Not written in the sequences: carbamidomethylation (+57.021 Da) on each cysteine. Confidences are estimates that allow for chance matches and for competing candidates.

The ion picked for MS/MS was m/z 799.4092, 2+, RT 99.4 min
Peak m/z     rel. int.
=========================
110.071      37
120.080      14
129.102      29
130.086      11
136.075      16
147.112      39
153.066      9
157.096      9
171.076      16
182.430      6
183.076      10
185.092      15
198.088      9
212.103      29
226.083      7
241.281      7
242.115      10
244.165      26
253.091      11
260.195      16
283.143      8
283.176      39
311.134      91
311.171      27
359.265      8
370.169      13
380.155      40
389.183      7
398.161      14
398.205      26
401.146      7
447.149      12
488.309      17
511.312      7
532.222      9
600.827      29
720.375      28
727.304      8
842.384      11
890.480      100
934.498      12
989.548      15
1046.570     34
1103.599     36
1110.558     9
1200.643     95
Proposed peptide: [Gln->pyro-Glu]-QAQSPGGVSSEVEVLK (99%)
Formula: C68H112N18O26
Calculated mass: 1596.7995 Da
Precursor error: +2.7 ppm
Intensity explained: 70%
Bonds covered: 11 of 15
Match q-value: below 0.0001
Protein's organism: Mus musculus
Fragment ions:
* 129.102 = y1-H2O
* 130.086 = y1-NH3
* 147.112 = y1
* 157.096 = int GV
* 183.076 = b2
* 185.092 = int SP
* 212.103 = int PGG
* 242.115 = int SPG
* 260.195 = y2
* 283.143 = a3
* 311.134 = b3
* 311.171 = int PGGV
* 359.265 = y3
* 370.169 = a4
* 380.155 = b4-H2O
* 398.161 = b4
* 398.205 = int PGGVS
* 488.309 = y4
* 600.827 = y12++
* 890.480 = y8
* 989.548 = y9
* 1046.570 = y10
* 1103.599 = y11
* 1200.643 = y12

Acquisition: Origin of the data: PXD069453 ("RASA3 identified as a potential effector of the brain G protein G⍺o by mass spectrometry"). Sample origin: Mus musculus. Conditions of this sample: material: whole brain lysate immunoprecipitate; treatment: control IgG IP; extract: gel plug in-gel tryptic digest. Digested with trypsin. Mass spectrometer: Q Exactive Plus. Fragmentation method: HCD.